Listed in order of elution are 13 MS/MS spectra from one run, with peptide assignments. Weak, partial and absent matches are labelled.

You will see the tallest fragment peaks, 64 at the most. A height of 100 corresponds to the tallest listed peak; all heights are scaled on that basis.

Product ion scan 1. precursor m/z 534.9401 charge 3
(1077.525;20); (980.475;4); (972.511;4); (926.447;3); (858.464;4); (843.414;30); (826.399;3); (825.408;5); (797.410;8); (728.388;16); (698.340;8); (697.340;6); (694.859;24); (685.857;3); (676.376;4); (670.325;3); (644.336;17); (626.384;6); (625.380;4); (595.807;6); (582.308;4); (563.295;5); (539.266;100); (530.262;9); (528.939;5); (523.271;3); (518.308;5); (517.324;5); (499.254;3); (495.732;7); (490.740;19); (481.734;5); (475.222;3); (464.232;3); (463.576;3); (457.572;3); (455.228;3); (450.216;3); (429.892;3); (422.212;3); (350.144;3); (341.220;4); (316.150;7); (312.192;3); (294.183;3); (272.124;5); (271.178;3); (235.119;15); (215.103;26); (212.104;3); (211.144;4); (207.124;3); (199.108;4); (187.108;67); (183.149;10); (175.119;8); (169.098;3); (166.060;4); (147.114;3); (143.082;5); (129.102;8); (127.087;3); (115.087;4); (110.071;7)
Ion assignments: 129.102 is y1-H2O+ | 147.114 is y1+ | 422.212 is b7++ | 455.228 is y5-H2O+ | 528.939 is prec-NH3+++ | 728.388 is b6+ | 825.408 is b7-H2O+ | 826.399 is b7-NH3+ | 843.414 is b7+
Hits:
1. VQRMVNDSAKDGGPK via the M+1 peak 0.45
2. anything else 0.55

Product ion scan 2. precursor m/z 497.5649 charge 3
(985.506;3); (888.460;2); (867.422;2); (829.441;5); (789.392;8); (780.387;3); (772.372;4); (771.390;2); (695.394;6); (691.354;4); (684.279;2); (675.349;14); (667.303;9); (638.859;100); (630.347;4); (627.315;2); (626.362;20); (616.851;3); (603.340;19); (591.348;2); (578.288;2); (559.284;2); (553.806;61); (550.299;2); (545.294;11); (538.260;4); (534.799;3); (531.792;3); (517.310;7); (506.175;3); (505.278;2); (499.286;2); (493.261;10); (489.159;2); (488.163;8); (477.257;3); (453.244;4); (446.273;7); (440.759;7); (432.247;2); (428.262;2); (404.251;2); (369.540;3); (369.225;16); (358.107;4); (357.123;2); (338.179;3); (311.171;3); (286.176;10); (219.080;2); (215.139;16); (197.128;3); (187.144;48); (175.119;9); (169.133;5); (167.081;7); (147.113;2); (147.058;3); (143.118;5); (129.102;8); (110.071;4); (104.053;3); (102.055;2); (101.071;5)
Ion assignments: 101.071 is a1+ | 102.055 is imm E | 104.053 is imm M | 129.102 is y1-H2O+ | 147.113 is y1+ | 338.179 is y5++ | 357.123 is b3-H2O+ | 358.107 is b3-NH3+ | 404.251 is y3+ | 488.163 is b4-H2O+ | 493.261 is y8++ | 506.175 is b4+ | 675.349 is y5+ | 684.279 is b6-H2O+ | 772.372 is y6-NH3+ | 789.392 is y6+ | 888.460 is y7+ | 985.506 is y8+
Hits:
1. QMDMPVNPC[+71.0371]KEK 0.40
2. anything else 0.60

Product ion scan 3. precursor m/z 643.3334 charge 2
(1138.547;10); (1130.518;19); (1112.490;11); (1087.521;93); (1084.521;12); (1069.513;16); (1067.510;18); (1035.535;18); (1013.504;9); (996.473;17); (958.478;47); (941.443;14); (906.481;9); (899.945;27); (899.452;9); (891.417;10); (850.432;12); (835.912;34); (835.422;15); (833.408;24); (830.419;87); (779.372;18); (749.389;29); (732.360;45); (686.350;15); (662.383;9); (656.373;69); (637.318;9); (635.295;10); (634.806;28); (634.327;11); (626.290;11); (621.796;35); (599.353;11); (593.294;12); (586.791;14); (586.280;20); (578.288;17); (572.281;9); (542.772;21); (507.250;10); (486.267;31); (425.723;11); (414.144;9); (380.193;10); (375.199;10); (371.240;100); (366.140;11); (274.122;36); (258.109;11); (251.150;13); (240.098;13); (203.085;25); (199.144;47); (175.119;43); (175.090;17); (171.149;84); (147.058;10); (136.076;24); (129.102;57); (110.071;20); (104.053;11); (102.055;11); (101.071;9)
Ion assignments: 101.071 is imm Q | 102.055 is imm E | 171.149 is a2+ | 175.119 is y1+ | 199.144 is b2+ | 240.098 is int. EQ-H2O | 258.109 is int. EQ | 371.240 is y3+ | 486.267 is y4+ | 599.353 is y5+ | 634.327 is prec-H2O++ | 656.373 is y6+ | 830.419 is y7+ | 941.443 is y8-NH3+ | 958.478 is y8+ | 1069.513 is y9-H2O+ | 1087.521 is y9+
Hits:
1. VVEQC[+71.0371]GLDPVR 0.75
2. anything else 0.25

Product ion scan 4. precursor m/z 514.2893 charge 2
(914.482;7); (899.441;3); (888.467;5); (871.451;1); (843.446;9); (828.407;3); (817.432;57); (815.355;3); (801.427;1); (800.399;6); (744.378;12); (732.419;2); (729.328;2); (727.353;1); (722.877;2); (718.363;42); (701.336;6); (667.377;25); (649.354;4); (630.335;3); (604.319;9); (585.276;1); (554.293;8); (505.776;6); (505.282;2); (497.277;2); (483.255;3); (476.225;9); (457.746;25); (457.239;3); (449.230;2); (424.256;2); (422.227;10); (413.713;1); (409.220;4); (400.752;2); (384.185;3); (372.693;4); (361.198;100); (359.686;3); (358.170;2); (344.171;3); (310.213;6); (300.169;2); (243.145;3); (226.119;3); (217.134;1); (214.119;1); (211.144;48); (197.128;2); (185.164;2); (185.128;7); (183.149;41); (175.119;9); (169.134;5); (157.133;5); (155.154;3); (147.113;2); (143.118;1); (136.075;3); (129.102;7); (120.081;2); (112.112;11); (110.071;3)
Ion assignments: 112.112 is a1+ | 175.119 is y1+ | 183.149 is a2+ | 211.144 is b2+ | 214.119 is int. VN | 243.145 is int. NK | 310.213 is b3+ | 344.171 is y2-NH3+ | 358.170 is int. NKD | 359.686 is y5++ | 361.198 is y2+ | 409.220 is y6++ | 424.256 is b4+ | 457.239 is int. VNKD | 476.225 is y3+ | 505.282 is prec-H2O++ | 505.776 is prec-NH3++ | 604.319 is y4+ | 667.377 is b6+ | 701.336 is y5-NH3+ | 718.363 is y5+ | 800.399 is y6-NH3+ | 817.432 is y6+ | 888.467 is y7+
Hits:
1. [+26.0157]-LAVNKDWR 0.45
2. anything else 0.55

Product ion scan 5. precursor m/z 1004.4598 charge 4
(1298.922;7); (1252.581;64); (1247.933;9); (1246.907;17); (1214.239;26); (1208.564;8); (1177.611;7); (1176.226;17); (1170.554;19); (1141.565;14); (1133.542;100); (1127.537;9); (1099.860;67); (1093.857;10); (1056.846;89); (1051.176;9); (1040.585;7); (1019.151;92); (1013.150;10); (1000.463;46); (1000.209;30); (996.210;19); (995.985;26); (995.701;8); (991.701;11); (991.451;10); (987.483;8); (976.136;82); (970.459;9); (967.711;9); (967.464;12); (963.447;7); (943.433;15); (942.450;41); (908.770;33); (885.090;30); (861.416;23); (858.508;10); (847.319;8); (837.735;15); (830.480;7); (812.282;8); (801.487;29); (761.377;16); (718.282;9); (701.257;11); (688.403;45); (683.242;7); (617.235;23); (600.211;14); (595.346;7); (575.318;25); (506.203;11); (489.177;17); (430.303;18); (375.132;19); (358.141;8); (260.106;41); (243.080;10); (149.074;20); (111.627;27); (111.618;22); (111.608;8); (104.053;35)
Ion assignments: 104.053 is imm M | 243.080 is b2-NH3+ | 260.106 is b2+ | 375.132 is b3+ | 489.177 is b4+ | 595.346 is y10++ | 600.211 is b5-NH3+ | 617.235 is b5+ | 701.257 is b6-NH3+ | 718.282 is b6+ | 761.377 is y20+++ | 837.735 is y22+++ | 847.319 is b7+ | 861.416 is y23+++ | 885.090 is y24+++ | 908.770 is y25+++ | 942.450 is y26+++ | 976.136 is y27+++ | 1000.209 is prec-NH3++++ | 1000.463 is prec-NH3++++ 13C | 1019.151 is y28+++ | 1056.846 is y29+++ | 1099.860 is y30+++ | 1133.542 is y31+++ | 1141.565 is y20++ | 1176.226 is y32+++ | 1214.239 is y33+++ | 1252.581 is y34+++
Hits:
1. MQDNQTELETTAAANDTSC[+71.0371]SCPSARELAVTRFQQAR 0.30
2. anything else 0.70

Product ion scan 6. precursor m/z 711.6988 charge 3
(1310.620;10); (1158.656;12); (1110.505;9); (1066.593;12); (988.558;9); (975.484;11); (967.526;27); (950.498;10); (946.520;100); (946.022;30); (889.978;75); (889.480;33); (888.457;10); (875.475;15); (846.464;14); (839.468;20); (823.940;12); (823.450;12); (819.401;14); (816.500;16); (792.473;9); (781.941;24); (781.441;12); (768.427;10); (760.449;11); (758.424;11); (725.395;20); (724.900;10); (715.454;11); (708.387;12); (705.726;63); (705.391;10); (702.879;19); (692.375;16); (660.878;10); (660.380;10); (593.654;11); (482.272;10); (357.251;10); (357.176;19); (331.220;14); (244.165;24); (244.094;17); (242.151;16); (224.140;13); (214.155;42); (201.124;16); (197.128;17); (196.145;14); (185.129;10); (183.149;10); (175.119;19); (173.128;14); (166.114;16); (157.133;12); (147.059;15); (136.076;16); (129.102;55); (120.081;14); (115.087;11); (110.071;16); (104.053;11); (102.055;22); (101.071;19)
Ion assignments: 101.071 is imm Q | 102.055 is imm E | 104.053 is imm M | 157.133 is a2+ | 175.119 is y1+ | 185.129 is b2+ | 708.387 is y12++ | 760.449 is y6+ | 875.475 is y7+ | 988.558 is y8+ | 1158.656 is y10+
Hits:
1. IAC[+71.0371]EMVEQGLIDWKTAVR 0.40
2. anything else 0.60

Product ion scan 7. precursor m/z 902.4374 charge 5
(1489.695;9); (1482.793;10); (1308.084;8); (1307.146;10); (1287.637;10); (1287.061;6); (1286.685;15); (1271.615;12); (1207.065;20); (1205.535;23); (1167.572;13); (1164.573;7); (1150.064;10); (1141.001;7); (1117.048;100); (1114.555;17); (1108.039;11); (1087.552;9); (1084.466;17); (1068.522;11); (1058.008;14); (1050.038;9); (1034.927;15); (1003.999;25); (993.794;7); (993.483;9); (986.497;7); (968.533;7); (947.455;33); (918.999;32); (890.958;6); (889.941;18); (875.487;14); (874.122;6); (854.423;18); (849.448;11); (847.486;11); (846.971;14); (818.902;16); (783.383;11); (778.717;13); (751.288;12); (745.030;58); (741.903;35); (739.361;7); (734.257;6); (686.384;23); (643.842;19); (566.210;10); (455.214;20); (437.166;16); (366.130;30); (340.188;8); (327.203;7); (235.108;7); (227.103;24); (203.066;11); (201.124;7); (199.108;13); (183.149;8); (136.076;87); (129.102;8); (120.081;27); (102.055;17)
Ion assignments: 102.055 is imm E | 120.081 is imm F | 129.102 is y1-H2O+ | 136.076 is imm Y | 455.214 is int. VPEE | 643.842 is y11++ | 741.903 is y13++ | 846.971 is y15++ | 875.487 is y16++ | 918.999 is y17++ | 968.533 is y18++ | 1034.927 is b17++ | 1084.466 is b18++ | 1141.001 is b19++ | 1205.535 is b20++ | 1286.685 is y11+ | 1287.061 is b21++ | 1482.793 is y13+
Hits:
1. SENHYAEFSEC[+71.0371]SMKPQEVLEYVSGPIPVPEEGEVLVRMK 0.30
2. anything else 0.70

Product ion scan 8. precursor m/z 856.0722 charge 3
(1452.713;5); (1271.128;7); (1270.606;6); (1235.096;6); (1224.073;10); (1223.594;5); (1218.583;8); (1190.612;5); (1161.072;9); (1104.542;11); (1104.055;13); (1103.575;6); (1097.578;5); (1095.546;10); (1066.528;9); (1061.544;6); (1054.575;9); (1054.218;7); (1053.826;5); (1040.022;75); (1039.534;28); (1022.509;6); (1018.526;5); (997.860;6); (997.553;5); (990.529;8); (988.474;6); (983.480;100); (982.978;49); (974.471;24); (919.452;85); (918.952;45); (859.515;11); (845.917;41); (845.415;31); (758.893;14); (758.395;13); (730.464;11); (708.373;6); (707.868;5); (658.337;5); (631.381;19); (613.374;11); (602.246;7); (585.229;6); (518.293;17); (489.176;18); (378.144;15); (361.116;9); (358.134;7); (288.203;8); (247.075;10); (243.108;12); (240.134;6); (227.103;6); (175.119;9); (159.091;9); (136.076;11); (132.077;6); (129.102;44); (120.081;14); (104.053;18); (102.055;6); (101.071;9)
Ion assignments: 101.071 is imm Q | 102.055 is imm E | 104.053 is imm M | 120.081 is imm F | 175.119 is y1+ | 247.075 is b2+ | 358.134 is int. DNQ | 361.116 is b3+ | 489.176 is b4+ | 585.229 is b5-NH3+ | 658.337 is y11++ | 707.868 is y12++ | 708.373 is y12++ 13C | 758.395 is y13++ | 758.893 is y13++ 13C | 845.415 is y14++ | 845.917 is y14++ 13C | 918.952 is y15++ | 919.452 is y15++ 13C | 974.471 is y16-NH3++ | 982.978 is y16++ | 983.480 is y16++ 13C
Hits:
1. MDNQLQFC[+71.0371]TVEEAVEEIRQGR 0.90

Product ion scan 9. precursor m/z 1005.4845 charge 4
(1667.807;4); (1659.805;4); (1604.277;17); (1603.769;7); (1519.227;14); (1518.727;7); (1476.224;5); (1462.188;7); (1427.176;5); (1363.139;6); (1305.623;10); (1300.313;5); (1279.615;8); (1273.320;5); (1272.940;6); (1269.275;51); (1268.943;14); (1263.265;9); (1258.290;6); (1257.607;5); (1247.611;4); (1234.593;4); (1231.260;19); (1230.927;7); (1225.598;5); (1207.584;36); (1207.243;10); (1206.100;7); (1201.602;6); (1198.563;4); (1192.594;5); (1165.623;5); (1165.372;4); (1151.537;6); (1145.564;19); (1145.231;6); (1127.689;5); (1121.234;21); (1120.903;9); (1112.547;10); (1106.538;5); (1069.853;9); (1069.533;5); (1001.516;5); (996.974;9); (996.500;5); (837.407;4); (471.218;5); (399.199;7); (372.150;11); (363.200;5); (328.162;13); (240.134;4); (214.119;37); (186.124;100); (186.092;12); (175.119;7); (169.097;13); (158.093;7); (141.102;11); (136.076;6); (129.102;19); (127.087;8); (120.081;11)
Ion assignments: nothing assigned
Hits: no peptide assigned

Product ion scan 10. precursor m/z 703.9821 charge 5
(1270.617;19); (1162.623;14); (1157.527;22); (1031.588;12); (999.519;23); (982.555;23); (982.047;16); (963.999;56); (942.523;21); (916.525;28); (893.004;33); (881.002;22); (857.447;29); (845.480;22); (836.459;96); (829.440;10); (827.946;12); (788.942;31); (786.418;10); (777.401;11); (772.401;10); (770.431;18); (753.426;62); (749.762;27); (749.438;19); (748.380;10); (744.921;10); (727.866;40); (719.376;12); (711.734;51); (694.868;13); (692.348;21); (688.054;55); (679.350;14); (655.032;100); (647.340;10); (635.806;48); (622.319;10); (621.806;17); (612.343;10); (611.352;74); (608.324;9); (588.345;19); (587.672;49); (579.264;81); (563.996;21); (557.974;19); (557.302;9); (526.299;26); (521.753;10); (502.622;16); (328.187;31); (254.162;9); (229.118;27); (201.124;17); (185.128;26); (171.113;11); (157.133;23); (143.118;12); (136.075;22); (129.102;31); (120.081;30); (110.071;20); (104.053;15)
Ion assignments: 104.053 is imm M | 110.071 is imm H | 120.081 is imm F | 143.118 is int. AV-CO | 157.133 is int. LA-CO | 171.113 is int. AV | 185.128 is int. LA | 201.124 is int. DL-CO | 229.118 is int. DL | 254.162 is b2+ | 502.622 is y13+++ | 521.753 is b9++ | 526.299 is y14+++ | 563.996 is y15+++ | 579.264 is b10++ | 587.672 is y16+++ | 608.324 is b5+ | 611.352 is y17+++ | 635.806 is b11++ | 655.032 is y18+++ | 679.350 is b6+ | 688.054 is y19+++ | 692.348 is b12++ | 711.734 is y20+++ | 727.866 is b13++ | 744.921 is y13-NH3++ | 748.380 is b7-H2O+ | 749.438 is y21+++ | 753.426 is y13++ | 777.401 is b14++ | 788.942 is y14++ | 845.480 is y15++ | 881.002 is y16++ | 916.525 is y17++ | 982.047 is y18++ | 982.555 is y18++ 13C | 1031.588 is y19++ | 1157.527 is b10+ | 1270.617 is b11+
Hits:
1. PRPEQASFEDLLAVMAALAPGHRFTLTPARPR 0.90

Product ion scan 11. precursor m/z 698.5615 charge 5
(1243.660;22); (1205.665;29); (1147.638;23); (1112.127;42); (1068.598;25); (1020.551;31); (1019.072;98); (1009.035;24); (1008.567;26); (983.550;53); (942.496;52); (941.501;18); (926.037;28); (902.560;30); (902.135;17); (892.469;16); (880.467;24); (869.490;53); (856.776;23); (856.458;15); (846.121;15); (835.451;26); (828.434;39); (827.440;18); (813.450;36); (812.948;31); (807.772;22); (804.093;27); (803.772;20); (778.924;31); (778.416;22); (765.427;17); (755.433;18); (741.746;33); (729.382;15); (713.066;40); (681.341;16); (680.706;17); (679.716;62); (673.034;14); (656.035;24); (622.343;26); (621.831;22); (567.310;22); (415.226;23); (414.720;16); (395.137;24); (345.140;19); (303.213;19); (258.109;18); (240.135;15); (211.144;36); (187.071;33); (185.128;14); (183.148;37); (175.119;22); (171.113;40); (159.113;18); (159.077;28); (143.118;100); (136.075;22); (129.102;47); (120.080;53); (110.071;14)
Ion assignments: 110.071 is imm H | 120.080 is imm F | 143.118 is a2+ | 159.077 is int. AS | 171.113 is b2+ | 175.119 is y1+ | 183.148 is int. PL-CO | 187.071 is int. GE | 211.144 is int. PL | 258.109 is int. GEA | 303.213 is y2+ | 345.140 is int. GEAS | 395.137 is int. CSFG | 415.226 is y3-NH3+ | 656.035 is y16+++ | 679.716 is y17+++ | 741.746 is y19+++ | 755.433 is y12++ | 765.427 is y20+++ | 803.772 is y21+++ | 812.948 is y13++ | 813.450 is y13++ 13C | 827.440 is y22+++ | 856.458 is y23+++ | 869.490 is y14++ | 902.560 is y7+ | 926.037 is y15++ | 983.550 is y16++ | 1019.072 is y17++ | 1068.598 is y18++ | 1112.127 is y19++ | 1147.638 is y20++
Hits:
1. GICSFGVGEASADASVADILDQVRHSPLFLEKR via the M+1 peak 0.99

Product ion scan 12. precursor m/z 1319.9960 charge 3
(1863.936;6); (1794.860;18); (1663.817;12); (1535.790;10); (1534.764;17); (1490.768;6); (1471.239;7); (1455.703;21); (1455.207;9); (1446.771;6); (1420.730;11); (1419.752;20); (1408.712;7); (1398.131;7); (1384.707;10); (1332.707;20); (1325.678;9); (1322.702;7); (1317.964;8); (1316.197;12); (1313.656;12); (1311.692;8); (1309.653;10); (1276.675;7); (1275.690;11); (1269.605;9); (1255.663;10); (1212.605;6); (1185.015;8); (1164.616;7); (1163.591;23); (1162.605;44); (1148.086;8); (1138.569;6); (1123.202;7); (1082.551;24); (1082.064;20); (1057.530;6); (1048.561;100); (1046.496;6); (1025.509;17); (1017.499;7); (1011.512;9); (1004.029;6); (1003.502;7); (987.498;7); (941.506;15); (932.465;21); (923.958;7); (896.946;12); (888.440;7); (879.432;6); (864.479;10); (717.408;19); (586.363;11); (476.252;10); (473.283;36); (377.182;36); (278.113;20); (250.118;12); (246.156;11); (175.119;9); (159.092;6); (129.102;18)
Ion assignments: 159.092 is imm W | 175.119 is y1+ | 246.156 is y2+ | 250.118 is a2+ | 278.113 is b2+ | 377.182 is b3+ | 473.283 is y5+ | 476.252 is b4+ | 586.363 is y6+ | 717.408 is y7+ | 864.479 is y8+ | 888.440 is b17-NH3++ | 896.946 is b17++ | 923.958 is b18-NH3++ | 932.465 is b18++ | 1025.509 is b19++ | 1048.561 is y10+ | 1057.530 is b10+ | 1082.064 is b20++ | 1138.569 is b21-H2O++ | 1162.605 is y11+ | 1269.605 is b23++ | 1275.690 is y12+ | 1313.656 is prec-H2O+++ | 1332.707 is y13+ | 1419.752 is y14+ | 1455.207 is b27++ | 1455.703 is b27++ 13C | 1534.764 is y15+ | 1663.817 is y16+ | 1794.860 is y17+ | 1863.936 is b18+
Hits:
1. NYVVTGTHGKTTTTSMLAWLMEDSGLNPSFMIGGIAR via the M+1 peak 0.90

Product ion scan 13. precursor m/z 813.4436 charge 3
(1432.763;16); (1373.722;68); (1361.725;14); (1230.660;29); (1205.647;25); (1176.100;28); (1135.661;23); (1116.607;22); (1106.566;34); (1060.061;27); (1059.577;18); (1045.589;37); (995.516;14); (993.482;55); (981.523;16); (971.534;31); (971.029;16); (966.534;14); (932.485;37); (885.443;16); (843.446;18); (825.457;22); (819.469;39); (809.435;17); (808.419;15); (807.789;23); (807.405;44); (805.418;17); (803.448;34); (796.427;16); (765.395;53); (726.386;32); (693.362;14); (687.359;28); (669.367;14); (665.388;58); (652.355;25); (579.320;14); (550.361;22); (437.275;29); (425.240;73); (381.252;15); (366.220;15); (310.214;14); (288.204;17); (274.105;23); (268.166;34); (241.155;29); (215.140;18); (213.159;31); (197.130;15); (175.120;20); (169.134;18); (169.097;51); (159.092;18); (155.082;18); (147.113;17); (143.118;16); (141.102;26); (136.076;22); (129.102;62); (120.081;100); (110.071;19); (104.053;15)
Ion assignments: 120.081 is imm F | 129.102 is y1-H2O+ | 147.113 is y1+ | 159.092 is imm W | 213.159 is a2+ | 241.155 is b2+ | 268.166 is int. VPA | 310.214 is a3+ | 381.252 is int. PAVL | 425.240 is int. PVLD | 437.275 is b4+ | 550.361 is b5+ | 665.388 is b6+ | 687.359 is y12++ | 693.362 is y6+ | 807.405 is y7+ | 819.469 is b8+ | 966.534 is b9+ | 993.482 is y8+ | 1106.566 is y9+ | 1205.647 is y10+ | 1373.722 is y12+
Hits:
1. [+26.0157]-ITPVLDPGFVPAVLWNQAFEAK 0.80
2. anything else 0.20

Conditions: organism=Akkermansia muciniphila ATCC BAA-835. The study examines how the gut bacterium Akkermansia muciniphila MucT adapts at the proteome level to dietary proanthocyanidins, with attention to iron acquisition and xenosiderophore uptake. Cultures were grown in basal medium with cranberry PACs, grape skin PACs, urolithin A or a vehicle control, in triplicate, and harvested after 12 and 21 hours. Recorded for this sample: strain: MucT (ATCC BAA-835); material: cells; medium: basal medium; treatment: vehicle control; time: 21 h. Peptides were produced with trypsin as the protease. Fragmentation: HCD; instrument: Orbitrap Exploris 480.